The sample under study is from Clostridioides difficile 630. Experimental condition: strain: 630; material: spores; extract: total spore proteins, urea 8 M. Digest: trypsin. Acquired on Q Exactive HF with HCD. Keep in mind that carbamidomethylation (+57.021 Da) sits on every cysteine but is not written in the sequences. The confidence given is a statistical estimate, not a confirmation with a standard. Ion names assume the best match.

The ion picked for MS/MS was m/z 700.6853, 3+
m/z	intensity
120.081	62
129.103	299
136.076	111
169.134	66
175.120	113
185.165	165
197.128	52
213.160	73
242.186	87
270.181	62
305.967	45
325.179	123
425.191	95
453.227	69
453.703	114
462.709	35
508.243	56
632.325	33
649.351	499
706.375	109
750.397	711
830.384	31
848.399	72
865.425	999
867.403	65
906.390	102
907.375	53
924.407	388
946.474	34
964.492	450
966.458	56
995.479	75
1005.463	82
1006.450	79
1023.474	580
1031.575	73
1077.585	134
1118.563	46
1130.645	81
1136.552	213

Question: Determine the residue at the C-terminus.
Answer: Arginine, written R.

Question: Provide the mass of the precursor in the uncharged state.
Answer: Applying (m/z − 1.00728) × 3 yields 2099.034 Da.

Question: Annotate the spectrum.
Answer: 175.12 y1+ +R, 453.23 y3+ +MF, 649.35 y5+ +PV, 325.18 y5++, 750.40 y6+ +T, 865.43 y7+ +N(deam), 964.49 y8+ +V, 1077.59 y9+ +L, 508.24 b4+, 924.41 b9+, 462.71 b9++, 1023.47 b10+ +V, 1136.55 b11+ +L, 632.33 y5-NH3+, 848.40 y7-NH3+, 946.47 y8-H2O+, 425.19 b8-H2O++, 906.39 b9-H2O+, 907.38 b9-NH3+, 453.70 b9-H2O++, 1005.46 b10-H2O+, 1006.45 b10-NH3+, 995.48 a10+, 169.13 internal PV-CO, 185.17 internal VL-CO, 197.13 internal PV, 213.16 internal VL, 270.18 internal GVL, 120.08 imm(F), 136.08 imm(Y)

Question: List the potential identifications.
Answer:
* KTYDSGNTGVLVN(deam)TPVMFR - almost certain, 99%

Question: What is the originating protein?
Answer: (R)-2-hydroxy-4-methylpentanoate CoA-transferase (hadA, Q5U921), residues 339 to 357.

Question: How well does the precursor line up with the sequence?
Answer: Error in ppm: -0.8 (calculated m/z 700.6859).